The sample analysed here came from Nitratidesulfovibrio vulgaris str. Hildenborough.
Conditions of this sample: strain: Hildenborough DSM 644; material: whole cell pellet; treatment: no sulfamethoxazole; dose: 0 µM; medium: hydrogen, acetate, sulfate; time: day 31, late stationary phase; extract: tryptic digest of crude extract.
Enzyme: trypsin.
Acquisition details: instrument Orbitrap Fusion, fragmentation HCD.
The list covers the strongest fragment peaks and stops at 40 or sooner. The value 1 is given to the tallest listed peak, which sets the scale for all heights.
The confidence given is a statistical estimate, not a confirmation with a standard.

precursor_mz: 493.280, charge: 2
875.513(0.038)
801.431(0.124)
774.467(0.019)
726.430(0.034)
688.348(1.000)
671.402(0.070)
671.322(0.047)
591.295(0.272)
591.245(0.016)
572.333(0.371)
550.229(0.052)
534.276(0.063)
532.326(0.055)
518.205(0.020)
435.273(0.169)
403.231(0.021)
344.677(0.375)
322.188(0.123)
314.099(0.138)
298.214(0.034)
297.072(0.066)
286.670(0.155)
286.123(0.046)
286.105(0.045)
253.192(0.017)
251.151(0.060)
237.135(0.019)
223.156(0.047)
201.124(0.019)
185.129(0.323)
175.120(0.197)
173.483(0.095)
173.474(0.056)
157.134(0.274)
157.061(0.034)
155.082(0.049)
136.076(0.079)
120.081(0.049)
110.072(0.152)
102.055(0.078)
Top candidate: ALLPGMVER (0.99)
PTMs: none | Molecular formula: C43H76N12O12S | Calculated monoisotopic mass: 984.5426 Da | Share of listed intensity explained: 59% | Bonds covered: 6 of 8 | Source protein: Oxidoreductase, short-chain dehydrogenase/reductase family (DVU_1784, Q72B54) | Protein positions: 119-127 | Residues whose order the peaks leave open: A1-L2, V7-E8
Annotated peaks:
875.513(0.038) ?
801.431(0.124) y7
774.467(0.019) ?
726.430(0.034) ?
688.348(1.000) y6
671.402(0.070) ?
671.322(0.047) y6-NH3
591.295(0.272) y5
591.245(0.016) ?
572.333(0.371) ?
550.229(0.052) ?
534.276(0.063) y4
532.326(0.055) ?
518.205(0.020) ?
435.273(0.169) ?
403.231(0.021) y3
344.677(0.375) y6(2+)
322.188(0.123) ?
314.099(0.138) ?
298.214(0.034) b3
297.072(0.066) ?
286.670(0.155) ?
286.123(0.046) int PGM
286.105(0.045) ?
253.192(0.017) ?
251.151(0.060) ?
237.135(0.019) ?
223.156(0.047) ?
201.124(0.019) ?
185.129(0.323) b2
175.120(0.197) y1
173.483(0.095) ?
173.474(0.056) ?
157.134(0.274) a2
157.061(0.034) ?
155.082(0.049) int PG
136.076(0.079) ?
120.081(0.049) ?
110.072(0.152) ?
102.055(0.078) E immonium